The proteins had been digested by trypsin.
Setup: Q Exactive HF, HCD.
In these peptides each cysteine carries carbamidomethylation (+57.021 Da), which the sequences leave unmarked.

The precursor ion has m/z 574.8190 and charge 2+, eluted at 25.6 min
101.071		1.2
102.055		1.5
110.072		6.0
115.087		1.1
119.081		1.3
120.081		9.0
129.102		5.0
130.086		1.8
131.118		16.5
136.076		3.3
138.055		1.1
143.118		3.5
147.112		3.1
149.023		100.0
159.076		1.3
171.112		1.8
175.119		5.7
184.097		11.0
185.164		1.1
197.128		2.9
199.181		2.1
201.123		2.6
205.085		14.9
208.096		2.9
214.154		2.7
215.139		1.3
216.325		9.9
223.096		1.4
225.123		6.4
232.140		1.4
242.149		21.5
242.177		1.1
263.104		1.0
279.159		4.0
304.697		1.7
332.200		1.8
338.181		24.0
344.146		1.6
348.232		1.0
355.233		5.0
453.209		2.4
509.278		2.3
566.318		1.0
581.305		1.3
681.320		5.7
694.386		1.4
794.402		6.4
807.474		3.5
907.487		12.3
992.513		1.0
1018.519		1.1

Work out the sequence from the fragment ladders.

Since the precursor at m/z 574.8190 has charge 2+, its neutral mass is 1147.623 Da.

Stepping through the y ions from the C-terminus, beginning from water plus a proton (19.018):
y1 175.119: +156.101 = R
y2 338.181: +163.062 = Y
y3 453.209: +115.028 = D
y(n) 681.320: +228.111 = a gap consistent with D + L/I, or E + V, or M + P
y(n) 794.402: +113.082 = L/I
y(n) 907.487: +113.085 = L/I
Beyond the last y ion, up to the whole peptide (MH+): 241.14 = a gap consistent with L/I + Q

In the b series, reading runs from the N-terminus and begins at a proton (1.007):
b2 242.149: +241.142 = a gap consistent with L/I + Q
b3 355.233: +113.084 = L/I

These singly charged ions give only part of the sequence: {241.142}LL{228.111}DYR. Leu and Ile weigh the same, so both are written L.

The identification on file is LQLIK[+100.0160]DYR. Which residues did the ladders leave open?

241.142: LQ, 241.143 by calculation
228.111: K[+100.0160], 228.111 by calculation
Peptide mass: 1147.624 Da (calculated).

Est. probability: 0.99
Annotation: immonium Q 101.071; immonium Y 136.076; y1 175.119; a2 214.154; b2-NH3 225.123; b2 242.149; y2 338.181; b3 355.233; y3 453.209; y4 681.320; y5 794.402; y6 907.487; y7-NH3 1018.519